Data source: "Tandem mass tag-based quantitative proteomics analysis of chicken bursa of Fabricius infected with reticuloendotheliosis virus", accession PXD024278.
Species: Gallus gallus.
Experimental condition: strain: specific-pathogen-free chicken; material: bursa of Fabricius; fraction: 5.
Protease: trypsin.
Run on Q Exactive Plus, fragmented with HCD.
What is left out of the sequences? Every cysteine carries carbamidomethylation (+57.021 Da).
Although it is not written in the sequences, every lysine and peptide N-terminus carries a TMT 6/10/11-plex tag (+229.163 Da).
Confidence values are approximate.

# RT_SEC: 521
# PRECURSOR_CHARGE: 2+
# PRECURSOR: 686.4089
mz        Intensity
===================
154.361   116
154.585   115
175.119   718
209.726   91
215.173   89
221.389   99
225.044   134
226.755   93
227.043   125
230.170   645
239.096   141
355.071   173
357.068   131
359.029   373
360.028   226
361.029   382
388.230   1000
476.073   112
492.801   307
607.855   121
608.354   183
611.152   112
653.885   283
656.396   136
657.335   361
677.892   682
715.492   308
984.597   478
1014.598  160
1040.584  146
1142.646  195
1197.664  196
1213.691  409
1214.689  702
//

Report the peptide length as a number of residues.
It contains 8 residues.

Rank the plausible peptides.
QKPGDNVR (0.90)

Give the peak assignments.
[(175.119, "y1"), (388.230, "y3"), (657.335, "y6"), (1014.598, "y7"), (715.492, "b2"), (984.597, "b5"), (492.801, "b5^2+"), (230.170, "cleaved tag")]

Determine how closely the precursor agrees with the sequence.
theoretical_mz=686.4091; error=-0.3 ppm.